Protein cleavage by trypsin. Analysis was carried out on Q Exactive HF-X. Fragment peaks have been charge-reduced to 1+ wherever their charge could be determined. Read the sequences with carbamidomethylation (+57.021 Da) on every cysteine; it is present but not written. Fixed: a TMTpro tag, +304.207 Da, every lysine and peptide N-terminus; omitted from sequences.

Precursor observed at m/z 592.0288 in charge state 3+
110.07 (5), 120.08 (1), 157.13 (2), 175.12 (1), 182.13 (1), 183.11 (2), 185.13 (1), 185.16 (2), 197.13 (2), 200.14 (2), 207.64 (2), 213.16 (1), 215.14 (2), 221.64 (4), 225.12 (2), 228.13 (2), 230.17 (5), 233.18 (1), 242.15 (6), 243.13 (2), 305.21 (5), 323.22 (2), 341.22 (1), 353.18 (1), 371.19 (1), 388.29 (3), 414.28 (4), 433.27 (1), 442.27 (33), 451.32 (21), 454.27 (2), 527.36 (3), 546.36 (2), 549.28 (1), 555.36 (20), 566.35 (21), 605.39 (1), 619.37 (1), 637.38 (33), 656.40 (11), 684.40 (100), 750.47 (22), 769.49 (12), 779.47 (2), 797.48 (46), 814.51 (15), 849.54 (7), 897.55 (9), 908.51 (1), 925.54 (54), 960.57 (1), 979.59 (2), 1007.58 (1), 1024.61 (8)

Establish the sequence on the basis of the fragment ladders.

The precursor appears at m/z 592.0288 with charge 3+; its neutral mass is 1773.065 Da.

y ions in order from the C-terminus, measured from water plus a proton (19.018):
y1 451.32: +432.30 = K(+304.21)
y2 566.35: +115.03 = D
y3 637.38: +71.03 = A
y4 750.47: +113.09 = L/I
y5 849.54: +99.07 = V
From the end of the y ladder to the whole peptide (MH+): 924.53 = an unread stretch

The b ladder begins at 1.007 (a proton) and is read from the N-terminus:
b1 442.27: +441.26 = H with the terminal +304.21
b2 555.36: +113.09 = L/I
b3 684.40: +129.04 = E
b4 797.48: +113.08 = L/I
b5 925.54: +128.06 = Q
b6 1024.61: +99.07 = V

It matches HIEIQVLADK, which is 1773.065 Da by calculation. The steps do not tell L from I, so the letters chosen there are not shown by the ladders.

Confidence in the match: firm
Ion assignments: {"y1": 451.32, "y2": 566.35, "y3": 637.38, "y4": 750.47, "y5": 849.54, "b1": 442.27, "b1^2": 221.64, "b2": 555.36, "b3": 684.40, "b4": 797.48, "b5": 925.54, "b6": 1024.61, "y3-18": 619.37, "y6-17": 960.57, "b4-18": 779.47, "b5-17": 908.51, "b5-18^2": 454.27, "b6-17": 1007.58, "a1": 414.28, "a2": 527.36, "a3": 656.40, "a4": 769.49, "a5": 897.55, "internal LA-28": 157.13, "internal LA": 185.13, "internal VL-28": 185.16, "internal QV-28": 200.14, "internal VL": 213.16, "internal IE-28": 215.14, "internal IE-18": 225.12, "internal QV": 228.13, "internal IQ": 242.15, "internal IE": 243.13, "internal IQV": 341.22, "internal EIQ-18": 353.18, "internal EIQ": 371.19, "immonium H": 110.07, "whole tag": 305.21}